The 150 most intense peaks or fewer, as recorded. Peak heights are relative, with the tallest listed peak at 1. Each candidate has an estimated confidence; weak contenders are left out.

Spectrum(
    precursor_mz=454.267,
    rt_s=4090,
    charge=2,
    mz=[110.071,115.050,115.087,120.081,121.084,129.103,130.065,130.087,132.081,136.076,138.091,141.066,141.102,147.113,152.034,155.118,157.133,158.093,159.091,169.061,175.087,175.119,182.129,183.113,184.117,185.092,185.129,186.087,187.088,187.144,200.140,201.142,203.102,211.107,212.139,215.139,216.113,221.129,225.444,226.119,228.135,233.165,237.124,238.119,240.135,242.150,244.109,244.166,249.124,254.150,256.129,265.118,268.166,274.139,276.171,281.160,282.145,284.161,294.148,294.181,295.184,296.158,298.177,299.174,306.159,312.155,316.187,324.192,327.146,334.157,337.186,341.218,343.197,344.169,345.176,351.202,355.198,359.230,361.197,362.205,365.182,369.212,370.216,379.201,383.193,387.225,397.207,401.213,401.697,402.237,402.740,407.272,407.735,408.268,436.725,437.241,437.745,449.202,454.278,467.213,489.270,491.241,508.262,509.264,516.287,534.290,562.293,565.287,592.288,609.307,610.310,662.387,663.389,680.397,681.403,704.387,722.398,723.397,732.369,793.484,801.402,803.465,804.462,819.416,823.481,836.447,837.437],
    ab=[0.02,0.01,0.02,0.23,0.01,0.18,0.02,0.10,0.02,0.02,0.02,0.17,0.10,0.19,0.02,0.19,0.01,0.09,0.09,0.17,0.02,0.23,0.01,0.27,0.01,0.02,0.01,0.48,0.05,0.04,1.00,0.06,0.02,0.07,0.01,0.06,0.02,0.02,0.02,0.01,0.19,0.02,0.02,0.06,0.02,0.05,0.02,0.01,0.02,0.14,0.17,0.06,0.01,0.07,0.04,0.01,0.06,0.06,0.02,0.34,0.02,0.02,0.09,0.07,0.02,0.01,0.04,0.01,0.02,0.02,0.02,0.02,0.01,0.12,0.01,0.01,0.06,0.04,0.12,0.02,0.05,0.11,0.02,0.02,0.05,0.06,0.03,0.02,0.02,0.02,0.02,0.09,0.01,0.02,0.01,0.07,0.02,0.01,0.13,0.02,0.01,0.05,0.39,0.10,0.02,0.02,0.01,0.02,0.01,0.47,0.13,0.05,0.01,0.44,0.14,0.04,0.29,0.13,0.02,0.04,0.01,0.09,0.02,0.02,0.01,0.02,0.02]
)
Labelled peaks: 147.11 y1, 294.18 y2, 407.27 y3, 680.40 y6, 793.48 y7, 228.14 b2, 299.17 b3, 129.10 y1-H2O, 130.09 y1-NH3, 276.17 y2-H2O, 662.39 y6-H2O, 211.11 b2-NH3, 281.16 b3-H2O, 282.15 b3-NH3, 383.19 b4-NH3, 200.14 a2, 256.13 int. ATT-H2O, 274.14 int. ATT, 298.18 int. TTL-H2O, 316.19 int. TTL, 362.21 int. TLF, 387.23 int. LATT, 120.08 F immonium, 121.08 F immonium M+1, 201.14 a2 M+1, 295.18 y2 M+1, 663.39 y6-H2O M+1, 681.40 y6 M+1
Ranking:
1) NLATTLFK (prob. 99%)
Share of listed intensity explained: 40% | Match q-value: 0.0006 | Protein's organism: Solanum lycopersicum

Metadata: Source organism: Solanum lycopersicum. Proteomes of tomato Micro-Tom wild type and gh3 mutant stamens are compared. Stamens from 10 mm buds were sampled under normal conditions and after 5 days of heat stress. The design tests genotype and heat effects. Experimental condition: strain: Micro-Tom; material: stamens from 10 mm floral buds. The protein sample was treated with trypsin for digestion. The mass spectrometer was Q Exactive.